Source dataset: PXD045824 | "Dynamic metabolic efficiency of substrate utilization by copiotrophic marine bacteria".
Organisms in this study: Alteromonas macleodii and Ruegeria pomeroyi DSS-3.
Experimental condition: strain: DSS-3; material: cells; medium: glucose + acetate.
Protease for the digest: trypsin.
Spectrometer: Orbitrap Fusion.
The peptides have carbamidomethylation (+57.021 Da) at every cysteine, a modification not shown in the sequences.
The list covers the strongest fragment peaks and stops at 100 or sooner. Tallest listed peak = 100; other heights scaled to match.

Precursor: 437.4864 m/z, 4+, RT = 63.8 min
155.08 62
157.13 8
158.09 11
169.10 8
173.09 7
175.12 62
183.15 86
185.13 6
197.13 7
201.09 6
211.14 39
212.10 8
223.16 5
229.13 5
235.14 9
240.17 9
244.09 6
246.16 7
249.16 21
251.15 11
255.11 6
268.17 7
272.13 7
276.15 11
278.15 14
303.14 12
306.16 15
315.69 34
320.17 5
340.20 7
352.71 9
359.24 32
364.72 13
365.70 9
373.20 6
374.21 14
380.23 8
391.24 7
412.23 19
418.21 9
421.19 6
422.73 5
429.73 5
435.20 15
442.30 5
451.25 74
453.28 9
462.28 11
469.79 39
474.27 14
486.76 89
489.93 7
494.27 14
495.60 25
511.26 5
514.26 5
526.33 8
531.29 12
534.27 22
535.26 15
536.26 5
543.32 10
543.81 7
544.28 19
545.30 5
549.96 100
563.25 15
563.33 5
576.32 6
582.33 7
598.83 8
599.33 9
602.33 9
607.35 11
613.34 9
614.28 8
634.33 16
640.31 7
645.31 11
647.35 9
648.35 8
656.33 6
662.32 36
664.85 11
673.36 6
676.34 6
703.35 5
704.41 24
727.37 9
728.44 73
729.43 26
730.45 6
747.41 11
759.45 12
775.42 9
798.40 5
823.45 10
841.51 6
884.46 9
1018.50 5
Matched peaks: {"175.12": "y1 +R", "246.16": "y2 +A", "359.24": "y3 +L", "474.27": "y4 +D", "315.69": "y5^2 +R", "373.20": "y6^2 +D", "422.73": "y7^2 +V", "451.25": "y8^2 +G", "486.76": "y9^2 +A", "664.85": "y12^2 +DQL", "495.60": "y13^3 +R", "549.96": "y14^3 +Y", "534.27": "b4", "662.32": "b5 +Q", "158.09": "y1-NH3", "229.13": "y2-NH3", "613.34": "y5-NH3", "884.46": "y8-NH3", "598.83": "y11-NH3^2", "656.33": "y12-NH3^2", "235.14": "a2", "634.33": "a5", "435.20": "YRD internal", "599.33": "y11-NH3^2 iso1"}
ID: VYRDQLAGVDRDLAR
Confidence in the match: 99%
Molecular formula: C74H123N25O24 | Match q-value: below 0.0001 | Protein's organism: Ruegeria pomeroyi | Precursor neutral mass: 1745.916 Da